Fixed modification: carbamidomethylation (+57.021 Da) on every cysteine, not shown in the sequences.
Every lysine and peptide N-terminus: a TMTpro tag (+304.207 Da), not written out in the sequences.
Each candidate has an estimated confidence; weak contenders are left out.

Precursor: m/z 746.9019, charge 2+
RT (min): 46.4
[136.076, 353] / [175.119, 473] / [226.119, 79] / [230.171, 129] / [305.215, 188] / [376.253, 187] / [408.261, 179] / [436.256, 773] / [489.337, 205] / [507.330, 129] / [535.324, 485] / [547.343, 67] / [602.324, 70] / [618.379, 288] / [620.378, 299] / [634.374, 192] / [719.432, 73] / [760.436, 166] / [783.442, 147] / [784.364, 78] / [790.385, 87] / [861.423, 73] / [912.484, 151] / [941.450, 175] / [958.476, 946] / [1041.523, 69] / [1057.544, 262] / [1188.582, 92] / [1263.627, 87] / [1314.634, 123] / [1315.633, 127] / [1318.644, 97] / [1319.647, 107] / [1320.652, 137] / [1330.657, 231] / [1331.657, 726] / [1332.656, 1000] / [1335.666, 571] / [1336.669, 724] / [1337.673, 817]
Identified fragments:
mz,ion
175.119,y1 +R
602.324,y6
790.385,y8 +GM
861.423,y9 +A
958.476,y10 +P
1057.544,y11 +V
436.256,b1 +M
535.324,b2 +V
760.436,b5 +PAG
941.450,y10-NH3
408.261,a1
507.330,a2
226.119,PAG internal
305.215,whole tag
Putative IDs:
1. MVPAGMGAGLER (almost certain)
From protein: Heterogeneous nuclear ribonucleoprotein M (HNRNPM, P52272)
Protein positions: 532-543
Observed mass: 1491.789 Da
Residues the ladder does not order: G7-E11

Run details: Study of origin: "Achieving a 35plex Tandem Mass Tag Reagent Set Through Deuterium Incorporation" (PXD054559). The sample is from Homo sapiens. The digesting enzyme was trypsin. The method of fragmentation was HCD.